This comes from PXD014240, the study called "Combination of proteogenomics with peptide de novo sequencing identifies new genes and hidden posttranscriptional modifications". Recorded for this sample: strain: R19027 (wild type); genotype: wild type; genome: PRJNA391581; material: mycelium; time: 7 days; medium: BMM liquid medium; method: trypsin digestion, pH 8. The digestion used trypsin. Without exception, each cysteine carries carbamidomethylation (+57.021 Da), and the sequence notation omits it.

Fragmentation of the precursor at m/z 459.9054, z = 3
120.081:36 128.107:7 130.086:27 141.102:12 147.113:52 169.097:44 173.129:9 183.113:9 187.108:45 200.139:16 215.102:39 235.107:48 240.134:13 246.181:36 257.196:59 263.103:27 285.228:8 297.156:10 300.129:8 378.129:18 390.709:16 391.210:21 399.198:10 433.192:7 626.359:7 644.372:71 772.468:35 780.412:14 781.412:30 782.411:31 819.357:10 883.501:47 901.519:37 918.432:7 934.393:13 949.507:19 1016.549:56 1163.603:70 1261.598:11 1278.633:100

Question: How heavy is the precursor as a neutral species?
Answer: A neutral mass of 1376.694 Da follows from (m/z − 1.00728) × 3.

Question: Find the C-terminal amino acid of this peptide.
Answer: Lysine [K].

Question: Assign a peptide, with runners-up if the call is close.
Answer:
#1 VDFDEKGNQVVK, 99%

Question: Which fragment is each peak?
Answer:
y1 +K	147.113
y2 +V	246.181
y3^2 +V	173.129
y6 +GNQ	644.372
y7 +K	772.468
y10 +FDE	1163.603
y11 +D	1278.633
b2 +VD	215.102
y1-NH3	130.086
y8-H2O	883.501
y11-NH3	1261.598
a2	187.108
int DF-CO	235.107
int DF	263.103
int GNQ	300.129
int DFD	378.129
int GNQV	399.198
imm(F)	120.081

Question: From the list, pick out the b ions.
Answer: b2.

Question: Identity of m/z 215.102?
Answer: The ion observed at m/z 215.102 is b2. It represents the first 2 residues (VD), charge 1+.